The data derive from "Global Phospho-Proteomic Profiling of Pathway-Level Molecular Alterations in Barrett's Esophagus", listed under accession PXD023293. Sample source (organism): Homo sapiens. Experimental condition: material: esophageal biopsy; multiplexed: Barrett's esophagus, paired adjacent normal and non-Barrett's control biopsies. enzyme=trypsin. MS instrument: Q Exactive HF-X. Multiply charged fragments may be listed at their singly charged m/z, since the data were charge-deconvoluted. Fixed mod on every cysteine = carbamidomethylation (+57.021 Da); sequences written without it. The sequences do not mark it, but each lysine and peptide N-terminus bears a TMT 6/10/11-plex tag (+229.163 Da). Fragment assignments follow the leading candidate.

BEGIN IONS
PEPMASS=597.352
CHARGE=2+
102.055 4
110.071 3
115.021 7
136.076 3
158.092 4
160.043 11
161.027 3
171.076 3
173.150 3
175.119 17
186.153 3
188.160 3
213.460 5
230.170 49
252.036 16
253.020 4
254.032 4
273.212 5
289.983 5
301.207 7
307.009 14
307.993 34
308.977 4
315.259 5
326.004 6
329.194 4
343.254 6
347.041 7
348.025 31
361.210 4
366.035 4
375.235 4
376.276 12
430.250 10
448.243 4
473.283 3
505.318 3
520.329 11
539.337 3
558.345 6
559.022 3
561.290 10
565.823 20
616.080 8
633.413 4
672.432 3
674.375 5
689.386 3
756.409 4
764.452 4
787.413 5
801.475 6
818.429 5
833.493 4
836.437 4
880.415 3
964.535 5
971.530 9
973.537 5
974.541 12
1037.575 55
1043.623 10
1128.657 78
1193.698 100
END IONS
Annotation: 376.276 y1 +K, 520.329 y3 +GS, 633.413 y4 +I, 764.452 y5 +M, 301.207 b1 +A, 430.250 b2 +E, 561.290 b3 +M, 674.375 b4 +I, 818.429 b6 +GS, 273.212 a1, 1193.698 precursor, 102.055 immonium E, 230.170 cleaved tag
Candidate peptides: {"AEMIGSK": "90%"}
Elemental formula: C46[13C]8H94N10[15N]2O15S
Calculated monoisotopic mass: 1192.6891 Da
Protein match: IgGFc-binding protein (FCGBP, Q9Y6R7)
Protein positions: 96-102
Measured neutral mass: 1192.689 Da
Residues the ladder does not order: G5-S6